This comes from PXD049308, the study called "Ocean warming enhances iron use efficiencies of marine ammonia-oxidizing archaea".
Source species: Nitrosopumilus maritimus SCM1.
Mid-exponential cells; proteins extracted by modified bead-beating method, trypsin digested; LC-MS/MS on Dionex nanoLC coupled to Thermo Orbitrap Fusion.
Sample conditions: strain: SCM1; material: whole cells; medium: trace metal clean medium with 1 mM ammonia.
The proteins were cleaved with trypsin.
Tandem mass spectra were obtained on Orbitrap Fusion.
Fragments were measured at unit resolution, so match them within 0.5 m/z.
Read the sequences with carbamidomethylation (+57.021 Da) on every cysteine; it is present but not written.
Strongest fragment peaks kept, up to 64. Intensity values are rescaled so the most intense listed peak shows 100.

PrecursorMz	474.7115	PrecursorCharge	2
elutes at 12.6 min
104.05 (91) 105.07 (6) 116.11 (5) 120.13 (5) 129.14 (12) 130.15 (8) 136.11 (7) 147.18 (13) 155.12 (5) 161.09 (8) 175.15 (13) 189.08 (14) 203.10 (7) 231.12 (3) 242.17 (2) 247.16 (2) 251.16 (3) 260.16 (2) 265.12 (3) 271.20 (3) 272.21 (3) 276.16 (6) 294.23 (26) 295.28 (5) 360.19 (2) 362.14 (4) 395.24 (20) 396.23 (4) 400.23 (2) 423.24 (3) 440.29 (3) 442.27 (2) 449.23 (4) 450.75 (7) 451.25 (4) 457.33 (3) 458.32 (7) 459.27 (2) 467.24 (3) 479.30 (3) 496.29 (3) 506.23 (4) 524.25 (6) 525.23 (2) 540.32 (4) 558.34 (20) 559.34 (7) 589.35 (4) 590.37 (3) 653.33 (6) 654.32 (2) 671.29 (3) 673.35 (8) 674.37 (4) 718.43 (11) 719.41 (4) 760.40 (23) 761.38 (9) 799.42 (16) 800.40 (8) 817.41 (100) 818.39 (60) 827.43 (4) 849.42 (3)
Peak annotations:
m/z 147.18: y1 +K
m/z 294.23: y2 +F
m/z 395.24: y3 +T
m/z 558.34: y4 +Y
m/z 673.35: y5 +D
m/z 760.40: y6 +S
m/z 817.41: y7 +G
m/z 189.08: b2 +MG
m/z 129.14: y1-H2O
m/z 540.32: y4-H2O
m/z 799.42: y7-H2O
m/z 161.09: a2
m/z 120.13: immonium F
m/z 136.11: immonium Y
m/z 396.23: y3 iso1
m/z 559.34: y4 iso1
m/z 674.37: y5 iso1
m/z 761.38: y6 iso1
m/z 818.39: y7 iso1
Potential peptides:
  MGSDYTFK	0.99
Modified residues: none; Formula: C42H61N9O14S; Theoretical neutral mass: 947.4059 Da; Precursor mass error: +2.7 ppm; Cleavages seen: 7 of 7; Protein match: Chaperone protein DnaK (dnaK, A9A135); Location: 77-84; Taxon: Nitrosopumilus maritimus